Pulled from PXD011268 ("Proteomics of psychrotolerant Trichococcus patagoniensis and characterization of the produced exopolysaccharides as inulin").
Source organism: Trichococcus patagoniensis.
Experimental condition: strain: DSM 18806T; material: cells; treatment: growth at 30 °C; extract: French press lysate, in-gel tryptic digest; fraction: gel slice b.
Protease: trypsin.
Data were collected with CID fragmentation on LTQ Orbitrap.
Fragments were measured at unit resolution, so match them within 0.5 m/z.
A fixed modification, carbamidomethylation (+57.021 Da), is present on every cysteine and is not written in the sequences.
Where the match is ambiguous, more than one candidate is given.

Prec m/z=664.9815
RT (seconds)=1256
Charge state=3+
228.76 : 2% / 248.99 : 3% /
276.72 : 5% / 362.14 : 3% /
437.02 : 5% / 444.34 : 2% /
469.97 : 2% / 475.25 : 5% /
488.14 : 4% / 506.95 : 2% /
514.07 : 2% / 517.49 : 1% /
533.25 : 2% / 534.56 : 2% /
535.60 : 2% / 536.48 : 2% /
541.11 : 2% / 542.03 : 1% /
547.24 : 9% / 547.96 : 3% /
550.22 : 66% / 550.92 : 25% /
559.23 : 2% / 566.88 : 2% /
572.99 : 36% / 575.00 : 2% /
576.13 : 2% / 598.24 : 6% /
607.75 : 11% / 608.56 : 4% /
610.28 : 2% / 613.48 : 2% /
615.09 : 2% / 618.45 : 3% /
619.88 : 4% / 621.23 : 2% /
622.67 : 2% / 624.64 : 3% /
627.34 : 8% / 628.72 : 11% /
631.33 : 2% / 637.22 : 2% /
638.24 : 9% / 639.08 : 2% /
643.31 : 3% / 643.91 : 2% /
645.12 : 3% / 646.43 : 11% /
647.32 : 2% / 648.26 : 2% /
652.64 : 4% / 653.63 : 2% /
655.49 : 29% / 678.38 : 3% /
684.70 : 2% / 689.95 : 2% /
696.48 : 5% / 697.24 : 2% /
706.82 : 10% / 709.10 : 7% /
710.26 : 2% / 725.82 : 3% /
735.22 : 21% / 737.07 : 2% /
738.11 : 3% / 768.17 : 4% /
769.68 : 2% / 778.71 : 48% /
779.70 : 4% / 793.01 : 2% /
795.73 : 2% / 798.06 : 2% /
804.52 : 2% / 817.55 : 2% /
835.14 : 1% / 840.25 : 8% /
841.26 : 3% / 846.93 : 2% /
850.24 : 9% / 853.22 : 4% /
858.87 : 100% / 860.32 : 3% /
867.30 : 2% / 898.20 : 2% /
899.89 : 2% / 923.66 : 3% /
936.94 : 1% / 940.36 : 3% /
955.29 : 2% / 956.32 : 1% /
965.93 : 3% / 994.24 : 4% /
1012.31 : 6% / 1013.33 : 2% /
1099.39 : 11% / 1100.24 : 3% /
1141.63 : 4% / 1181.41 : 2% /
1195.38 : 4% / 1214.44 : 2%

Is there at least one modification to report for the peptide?
None.

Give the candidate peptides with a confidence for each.
LYCSGGCPANSLHATGSLK
Estimated probability: 0.99

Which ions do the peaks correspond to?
[(248.99, "a2"), (437.02, "b3"), (550.22, "y11(2+)"), (572.99, "y17(3+)"), (598.24, "y12(2+)"), (638.24, "b6"), (639.08, "b6 13C"), (678.38, "y13(2+)"), (706.82, "y14(2+)"), (735.22, "y15(2+)"), (778.71, "y16(2+)"), (850.24, "y17-NH3(2+) or y17-H2O(2+)"), (858.87, "y17(2+)"), (940.36, "y18(2+)"), (1195.38, "y12")]

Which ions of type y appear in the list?
y11, y12, y13, y14, y15, y16, y17 and y18.

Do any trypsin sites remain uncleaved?
Count: 0.

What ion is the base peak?
m/z 858.87 is y17(2+): the last 17 residues (CSGGCPANSLHATGSLK), charge 2+.